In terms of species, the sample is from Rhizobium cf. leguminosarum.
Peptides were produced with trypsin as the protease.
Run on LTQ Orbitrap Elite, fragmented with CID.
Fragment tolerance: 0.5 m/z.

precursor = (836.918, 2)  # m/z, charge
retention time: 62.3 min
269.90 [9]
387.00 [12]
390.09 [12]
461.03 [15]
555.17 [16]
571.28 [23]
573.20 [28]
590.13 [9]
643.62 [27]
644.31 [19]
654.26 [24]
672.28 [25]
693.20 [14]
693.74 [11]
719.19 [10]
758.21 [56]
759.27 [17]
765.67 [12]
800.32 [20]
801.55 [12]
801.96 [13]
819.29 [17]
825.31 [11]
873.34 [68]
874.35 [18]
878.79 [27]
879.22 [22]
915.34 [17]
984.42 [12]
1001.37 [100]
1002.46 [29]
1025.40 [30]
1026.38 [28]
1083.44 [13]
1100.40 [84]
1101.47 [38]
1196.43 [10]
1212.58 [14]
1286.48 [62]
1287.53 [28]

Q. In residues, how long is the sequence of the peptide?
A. The peptide has 15 residues.

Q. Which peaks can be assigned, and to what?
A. y3 (390.09); y4 (461.03); y5 (590.13); y7 (758.21); y8 (873.34); y9 (1001.37); y10 (1100.40); y11 (1286.48); y11 2+ (643.62); y12 2+ (693.20); b4 (387.00); b5 (573.20); b6 (672.28); b7 (800.32); b8 (915.34); b10 (1083.44); b11 (1212.58); b5-H2O (555.17); b6-H2O (654.26); a6 (644.31); a9 or y9-NH3 (984.42); y7 iso1 (759.27); y8 iso1 (874.35); y9 iso1 (1002.46); y10 iso1 (1101.47); y11 iso1 (1287.53)

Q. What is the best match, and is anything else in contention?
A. SSLVWVQDPAEATNR
P(correct): 99%

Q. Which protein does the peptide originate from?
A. UbiH/UbiF family hydroxylase (HLI17_11695, A0A7Y2W577, Rhizobium laguerreae), residues 217 to 231.

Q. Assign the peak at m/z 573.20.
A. You are looking at b5 at m/z 573.20, which corresponds to the first 5 residues (SSLVW), charge 1+.